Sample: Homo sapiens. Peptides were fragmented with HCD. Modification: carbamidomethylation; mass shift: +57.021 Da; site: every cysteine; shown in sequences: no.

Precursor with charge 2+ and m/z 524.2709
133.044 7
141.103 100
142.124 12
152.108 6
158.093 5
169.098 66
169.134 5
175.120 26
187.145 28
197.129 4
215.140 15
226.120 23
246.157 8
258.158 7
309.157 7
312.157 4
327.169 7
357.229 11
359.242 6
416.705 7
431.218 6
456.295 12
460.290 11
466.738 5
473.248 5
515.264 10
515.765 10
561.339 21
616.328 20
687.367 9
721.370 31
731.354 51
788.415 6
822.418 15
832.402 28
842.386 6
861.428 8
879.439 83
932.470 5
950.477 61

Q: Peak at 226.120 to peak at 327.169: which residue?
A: The gap equals 101.049 and corresponds to threonine (T), which has a residue mass of 101.048.

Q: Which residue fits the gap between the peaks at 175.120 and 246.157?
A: Here the gap is 71.037, a match for alanine (A) with its residue mass of 71.037.

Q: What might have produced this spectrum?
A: PAGTCTTLAR
Probability: 99%

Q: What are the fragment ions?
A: 133.044 imm(C(cam)), 141.103 a2, 158.093 y1-NH3, 169.098 b2, 175.120 y1, 187.145 int TL-CO, 197.129 int TL-H2O, 215.140 int TL, 226.120 b3, 246.157 y2, 309.157 b4-H2O, 327.169 b4, 359.242 y3, 431.218 y8-H2O^2+, 460.290 y4, 466.738 y9-H2O^2+, 515.264 precursor-H2O^2+, 515.765 precursor-H2O^2+ isotope, 561.339 y5, 721.370 y6, 822.418 y7, 861.428 y8-H2O, 879.439 y8, 932.470 y9-H2O, 950.477 y9